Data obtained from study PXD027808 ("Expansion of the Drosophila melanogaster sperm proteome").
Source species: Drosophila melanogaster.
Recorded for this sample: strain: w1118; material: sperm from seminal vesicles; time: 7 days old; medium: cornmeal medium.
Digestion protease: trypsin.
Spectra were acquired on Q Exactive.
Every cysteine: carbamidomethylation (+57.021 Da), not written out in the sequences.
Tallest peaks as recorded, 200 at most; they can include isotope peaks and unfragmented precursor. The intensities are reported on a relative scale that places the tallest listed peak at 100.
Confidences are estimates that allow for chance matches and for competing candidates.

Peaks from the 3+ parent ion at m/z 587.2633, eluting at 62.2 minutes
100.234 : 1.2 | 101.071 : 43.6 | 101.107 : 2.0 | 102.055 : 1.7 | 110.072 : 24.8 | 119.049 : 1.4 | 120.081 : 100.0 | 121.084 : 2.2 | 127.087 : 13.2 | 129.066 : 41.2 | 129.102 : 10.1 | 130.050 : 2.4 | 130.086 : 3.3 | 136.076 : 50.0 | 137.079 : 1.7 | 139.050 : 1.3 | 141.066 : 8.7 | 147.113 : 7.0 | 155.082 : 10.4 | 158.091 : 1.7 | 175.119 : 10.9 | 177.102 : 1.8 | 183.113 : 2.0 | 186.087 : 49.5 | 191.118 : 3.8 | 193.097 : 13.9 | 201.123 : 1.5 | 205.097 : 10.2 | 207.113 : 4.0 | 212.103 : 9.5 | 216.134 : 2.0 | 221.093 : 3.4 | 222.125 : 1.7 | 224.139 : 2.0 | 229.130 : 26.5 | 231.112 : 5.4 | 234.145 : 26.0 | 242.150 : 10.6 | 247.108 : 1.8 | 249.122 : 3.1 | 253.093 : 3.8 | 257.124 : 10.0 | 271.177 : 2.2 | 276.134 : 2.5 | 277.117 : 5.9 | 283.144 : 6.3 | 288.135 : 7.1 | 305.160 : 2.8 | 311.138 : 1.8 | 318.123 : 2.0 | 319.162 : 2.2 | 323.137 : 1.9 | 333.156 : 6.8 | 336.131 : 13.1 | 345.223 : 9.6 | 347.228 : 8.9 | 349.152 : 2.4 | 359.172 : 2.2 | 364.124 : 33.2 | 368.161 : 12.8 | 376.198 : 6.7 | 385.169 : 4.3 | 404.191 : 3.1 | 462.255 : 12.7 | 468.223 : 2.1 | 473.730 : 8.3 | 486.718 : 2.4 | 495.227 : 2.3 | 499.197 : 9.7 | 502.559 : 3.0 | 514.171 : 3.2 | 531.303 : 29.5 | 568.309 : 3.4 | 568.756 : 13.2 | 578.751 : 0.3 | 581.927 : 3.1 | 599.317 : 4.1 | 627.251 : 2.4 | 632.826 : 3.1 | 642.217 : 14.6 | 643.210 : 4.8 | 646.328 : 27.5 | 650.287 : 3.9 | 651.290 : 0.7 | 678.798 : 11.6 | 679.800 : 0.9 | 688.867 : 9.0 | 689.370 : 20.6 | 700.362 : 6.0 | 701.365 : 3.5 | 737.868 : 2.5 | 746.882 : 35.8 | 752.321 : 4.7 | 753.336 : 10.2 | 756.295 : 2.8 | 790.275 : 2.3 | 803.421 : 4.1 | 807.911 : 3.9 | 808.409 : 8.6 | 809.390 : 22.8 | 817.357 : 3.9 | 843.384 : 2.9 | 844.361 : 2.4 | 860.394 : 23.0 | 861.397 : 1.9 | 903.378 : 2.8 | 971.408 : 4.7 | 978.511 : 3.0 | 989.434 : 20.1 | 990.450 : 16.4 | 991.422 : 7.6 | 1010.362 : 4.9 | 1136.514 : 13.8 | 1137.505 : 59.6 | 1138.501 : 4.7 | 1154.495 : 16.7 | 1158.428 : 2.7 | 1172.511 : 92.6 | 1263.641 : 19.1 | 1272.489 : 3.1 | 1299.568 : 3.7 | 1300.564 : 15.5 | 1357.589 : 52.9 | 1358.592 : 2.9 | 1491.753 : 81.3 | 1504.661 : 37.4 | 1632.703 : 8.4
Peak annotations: 120.08 [imm. F] | 136.08 [imm. Y] | 186.09 [b3+] | 101.07 [a2+] | 129.07 [b2+] | 229.13 [a4+] | 234.15 [y2+] | 110.07 [imm. H] | 860.39 [y7+] | 989.43 [y8+] | 568.76 [y9++] | 368.16 [int(FGY)] | 462.26 [y4+] | 678.80 [y11++] | 753.34 [b8-H2O+] | 129.10 [y1-H2O+] | 257.12 [b4+] | 347.23 [y3+] | 147.11 [y1+] | 333.16 [int(GAFG)] | 376.20 [a5+] | 700.36 [y6+] | 599.32 [y5+] | 650.29 [y10++] | 1299.57 [y10+] | 701.37 [y6+ isotope] | 130.09 [y1-NH3+] | 514.17 [int(CTHD)] | 404.19 [b5+] | 276.13 [int(GAF)] | 121.08 [imm. F isotope] | 101.11 [imm. K] | 216.13 [y2-H2O+] | 861.40 [y7+ isotope] | 137.08 [imm. Y isotope] | 158.09 [a3+] | 102.06 [imm. E]
Assignment: GAGAFGYFECTHDISK
Probability: 99%
Next best: none close
Mods: only the fixed ones | Chemical formula: C78H110N20O25S | Monoisotopic mass: 1758.7672 Da | Precursor mass error: +0.5 ppm | Cleavages seen: 14 of 15 | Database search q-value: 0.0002